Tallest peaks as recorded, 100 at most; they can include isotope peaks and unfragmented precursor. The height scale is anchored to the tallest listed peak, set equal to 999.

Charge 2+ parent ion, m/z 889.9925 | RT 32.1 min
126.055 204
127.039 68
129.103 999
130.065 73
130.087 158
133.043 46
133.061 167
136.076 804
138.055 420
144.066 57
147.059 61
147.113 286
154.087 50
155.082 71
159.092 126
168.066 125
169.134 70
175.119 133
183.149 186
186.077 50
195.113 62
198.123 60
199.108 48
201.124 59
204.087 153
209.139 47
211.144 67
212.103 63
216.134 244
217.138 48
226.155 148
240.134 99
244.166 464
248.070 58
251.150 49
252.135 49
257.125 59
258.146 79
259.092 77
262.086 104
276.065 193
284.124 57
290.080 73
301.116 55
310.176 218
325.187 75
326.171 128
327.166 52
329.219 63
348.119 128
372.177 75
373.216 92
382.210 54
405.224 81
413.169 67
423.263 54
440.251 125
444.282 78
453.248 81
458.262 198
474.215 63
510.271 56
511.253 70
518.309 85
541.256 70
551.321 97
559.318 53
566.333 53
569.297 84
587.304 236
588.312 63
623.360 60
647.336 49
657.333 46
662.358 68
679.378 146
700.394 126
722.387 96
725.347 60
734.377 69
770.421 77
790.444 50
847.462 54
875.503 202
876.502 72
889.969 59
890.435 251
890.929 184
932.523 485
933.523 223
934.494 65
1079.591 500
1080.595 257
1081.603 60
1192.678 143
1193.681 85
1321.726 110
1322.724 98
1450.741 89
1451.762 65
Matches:
* ISKEEIFGPVQQIYK | near certain
Modified residues: none
Formula: C83H131N19O24
Calculated monoisotopic mass: 1777.9614 Da
Precursor error: +5.1 ppm
Bonds covered: 12 of 14
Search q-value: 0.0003
Organism: Trichuris suis
Order not fixed by the main ion series: I1-S2, P9-V10
Interpreted peaks: 129.103: y1-H2O; 130.087: y1-NH3; 136.076: imm Y; 147.113: y1; 201.124: b2; 310.176: y2; 325.187: int(PVQ); 329.219: b3; 372.177: int(EEI); 382.210: int(GPVQ); 423.263: y3; 440.251: b4-H2O; 453.248: int(PVQQ); 458.262: b4; 551.321: y4; 566.333: int(PVQQI); 569.297: b5-H2O; 587.304: b5; 588.312: b5 13C; 662.358: y5-NH3; 679.378: y5; 700.394: b6; 847.462: b7; 875.503: y7; 876.502: y7 13C; 932.523: y8; 933.523: y8 13C; 1079.591: y9; 1080.595: y9 13C; 1081.603: y9 13C2; 1192.678: y10; 1193.681: y10 13C; 1321.726: y11; 1322.724: y11 13C

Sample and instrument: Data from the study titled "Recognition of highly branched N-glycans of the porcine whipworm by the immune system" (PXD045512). Species of origin: Trichuris suis. Protease for the digest: trypsin. Spectra from Q Exactive.